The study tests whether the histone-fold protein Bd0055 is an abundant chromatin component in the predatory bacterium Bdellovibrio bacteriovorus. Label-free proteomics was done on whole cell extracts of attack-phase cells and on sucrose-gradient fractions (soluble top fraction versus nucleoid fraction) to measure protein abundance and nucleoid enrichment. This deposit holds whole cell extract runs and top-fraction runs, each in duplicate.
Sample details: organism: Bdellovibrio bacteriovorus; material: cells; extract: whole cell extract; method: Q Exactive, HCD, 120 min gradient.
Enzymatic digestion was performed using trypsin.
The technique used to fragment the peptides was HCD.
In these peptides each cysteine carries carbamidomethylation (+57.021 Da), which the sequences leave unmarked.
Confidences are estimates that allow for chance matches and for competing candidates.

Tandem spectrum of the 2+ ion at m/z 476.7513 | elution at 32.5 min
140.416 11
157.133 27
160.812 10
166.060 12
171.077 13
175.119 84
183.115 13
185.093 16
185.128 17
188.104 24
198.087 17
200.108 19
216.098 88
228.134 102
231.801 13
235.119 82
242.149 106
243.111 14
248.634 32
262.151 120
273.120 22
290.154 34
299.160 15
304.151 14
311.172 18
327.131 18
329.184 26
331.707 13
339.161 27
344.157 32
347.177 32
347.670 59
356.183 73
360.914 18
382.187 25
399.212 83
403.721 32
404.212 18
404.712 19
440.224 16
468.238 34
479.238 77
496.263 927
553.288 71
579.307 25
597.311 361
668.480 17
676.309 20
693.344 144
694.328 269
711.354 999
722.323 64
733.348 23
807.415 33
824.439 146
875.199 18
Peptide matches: {"GAINTPHSR": "firm, 99%"}
PTMs: none; Formula: C39H65N15O13; Intensity explained: 89%; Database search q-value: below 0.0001; Source protein: ATP synthase subunit alpha (atpA, Q6MGM5); Taxon: Bdellovibrio bacteriovorus; Stretches of unproven order: G1-A2
What each peak is:
* 711.354 = y6
* 496.263 = y4
* 597.311 = y5
* 694.328 = y6-NH3
* 824.439 = y7
* 693.344 = y6-H2O
* 262.151 = y2
* 242.149 = b3
* 228.134 = int IN
* 216.098 = int NT
* 175.119 = y1
* 399.212 = y3
* 235.119 = int PH
* 479.238 = y4-NH3
* 356.183 = y6²⁺
* 347.670 = y6-NH3²⁺
* 468.238 = precursor-NH3²⁺
* 290.154 = y5-H2O²⁺
* 807.415 = y7-NH3
* 248.634 = y4²⁺
* 403.721 = y7-H2O²⁺
* 347.177 = y6-H2O²⁺
* 157.133 = int AI-CO
* 329.184 = int INT
* 579.307 = y5-H2O
* 382.187 = y3-NH3
* 188.104 = int NT-CO
* 404.712 = y7-NH3²⁺ M+1
* 404.212 = y7-NH3²⁺
* 311.172 = int INT-H2O
* 185.128 = int AI
* 198.087 = int NT-H2O
* 299.160 = y5²⁺